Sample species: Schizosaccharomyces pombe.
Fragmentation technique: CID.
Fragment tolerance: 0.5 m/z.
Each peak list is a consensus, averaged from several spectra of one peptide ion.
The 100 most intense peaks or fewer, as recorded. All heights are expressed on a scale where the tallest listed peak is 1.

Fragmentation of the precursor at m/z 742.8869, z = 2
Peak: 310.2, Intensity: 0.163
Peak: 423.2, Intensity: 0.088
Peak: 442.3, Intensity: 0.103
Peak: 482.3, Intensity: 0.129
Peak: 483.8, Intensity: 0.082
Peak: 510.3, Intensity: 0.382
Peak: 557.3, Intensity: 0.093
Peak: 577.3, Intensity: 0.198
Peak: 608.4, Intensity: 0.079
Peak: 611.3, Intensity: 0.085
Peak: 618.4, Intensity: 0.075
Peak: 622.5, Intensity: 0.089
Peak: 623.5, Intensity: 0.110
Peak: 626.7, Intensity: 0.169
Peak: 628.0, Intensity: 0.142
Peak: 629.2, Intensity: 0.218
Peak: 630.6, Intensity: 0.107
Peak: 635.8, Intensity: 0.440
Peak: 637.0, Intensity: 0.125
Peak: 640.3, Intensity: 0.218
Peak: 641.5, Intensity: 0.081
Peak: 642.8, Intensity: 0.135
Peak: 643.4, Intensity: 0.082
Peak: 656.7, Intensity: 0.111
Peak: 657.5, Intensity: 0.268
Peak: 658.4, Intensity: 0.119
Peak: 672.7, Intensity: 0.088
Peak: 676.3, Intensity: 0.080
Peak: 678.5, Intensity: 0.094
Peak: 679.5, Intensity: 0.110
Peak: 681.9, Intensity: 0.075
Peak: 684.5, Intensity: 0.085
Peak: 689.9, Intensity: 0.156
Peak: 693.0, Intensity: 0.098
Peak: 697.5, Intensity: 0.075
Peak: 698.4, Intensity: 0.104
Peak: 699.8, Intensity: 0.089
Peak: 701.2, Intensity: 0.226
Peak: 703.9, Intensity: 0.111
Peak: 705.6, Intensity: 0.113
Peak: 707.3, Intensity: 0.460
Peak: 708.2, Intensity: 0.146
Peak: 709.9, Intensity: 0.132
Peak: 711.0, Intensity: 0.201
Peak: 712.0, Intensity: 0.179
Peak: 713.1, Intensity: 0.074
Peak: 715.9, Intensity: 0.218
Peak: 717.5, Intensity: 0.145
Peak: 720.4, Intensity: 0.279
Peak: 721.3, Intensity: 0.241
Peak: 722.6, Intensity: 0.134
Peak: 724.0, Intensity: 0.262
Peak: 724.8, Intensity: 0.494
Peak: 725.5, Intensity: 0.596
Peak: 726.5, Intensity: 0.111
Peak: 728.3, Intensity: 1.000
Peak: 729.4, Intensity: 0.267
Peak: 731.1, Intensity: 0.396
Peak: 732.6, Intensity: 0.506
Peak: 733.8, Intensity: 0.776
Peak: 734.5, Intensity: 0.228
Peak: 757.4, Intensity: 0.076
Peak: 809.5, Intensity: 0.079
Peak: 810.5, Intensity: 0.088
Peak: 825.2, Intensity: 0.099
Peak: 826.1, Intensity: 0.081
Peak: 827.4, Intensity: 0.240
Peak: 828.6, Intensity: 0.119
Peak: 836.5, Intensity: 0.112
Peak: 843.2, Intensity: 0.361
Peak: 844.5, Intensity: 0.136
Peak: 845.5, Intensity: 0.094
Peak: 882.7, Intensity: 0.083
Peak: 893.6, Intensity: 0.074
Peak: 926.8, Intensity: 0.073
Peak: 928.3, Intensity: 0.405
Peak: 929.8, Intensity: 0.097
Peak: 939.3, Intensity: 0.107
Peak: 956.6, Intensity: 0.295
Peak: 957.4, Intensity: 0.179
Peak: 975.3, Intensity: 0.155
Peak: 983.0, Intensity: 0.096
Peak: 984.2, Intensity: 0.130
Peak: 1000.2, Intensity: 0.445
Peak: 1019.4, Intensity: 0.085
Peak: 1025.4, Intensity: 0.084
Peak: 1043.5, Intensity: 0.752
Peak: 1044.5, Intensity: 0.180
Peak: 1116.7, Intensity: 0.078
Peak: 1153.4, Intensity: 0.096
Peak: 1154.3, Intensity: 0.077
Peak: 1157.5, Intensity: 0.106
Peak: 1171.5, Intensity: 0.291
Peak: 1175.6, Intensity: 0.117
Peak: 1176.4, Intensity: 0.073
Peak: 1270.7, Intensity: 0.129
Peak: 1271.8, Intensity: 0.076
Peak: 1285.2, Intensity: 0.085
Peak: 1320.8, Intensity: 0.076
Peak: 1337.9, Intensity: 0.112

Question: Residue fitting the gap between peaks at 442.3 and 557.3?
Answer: Gap 115.0: aspartate (D), residue mass 115.0.

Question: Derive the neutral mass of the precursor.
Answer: The m/z less the proton mass (1.00728), all multiplied by 2, is 1483.759 Da.

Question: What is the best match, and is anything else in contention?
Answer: ITVQDTVAM[Oxidation]SLYK
Assignment confidence: near certain, 99%

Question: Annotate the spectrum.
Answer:
310.2 → y2
423.2 → y3
442.3 → b4
510.3 → y4
557.3 → b5
635.8 → y11(2+)
640.3 → b6-H2O or y5-NH3
728.3 → y6
729.4 → y6 iso1
733.8 → precursor-H2O(2+)
757.4 → b7
809.5 → y7-H2O
827.4 → y7
828.6 → y7 iso1
928.3 → y8
1043.5 → y9
1157.5 → b11-H2O
1171.5 → y10
1175.6 → b11
1176.4 → b11 iso1
1270.7 → y11
1271.8 → y11 iso1
1320.8 → b12-H2O

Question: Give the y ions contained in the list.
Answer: y2, y3, y4, y6, y7, y8, y9, y10 and y11.

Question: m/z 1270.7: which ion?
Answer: The peak at m/z 1270.7 comes from y11, that is, the last 11 residues (VQDTVAMSLYK), charge 1+.

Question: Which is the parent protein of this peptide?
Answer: Ribosome biogenesis protein tsr1 (tsr1, O13956), residues 754 to 766.

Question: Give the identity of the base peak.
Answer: m/z 728.3 represents y6, namely the last 6 residues (AMSLYK), charge 1+.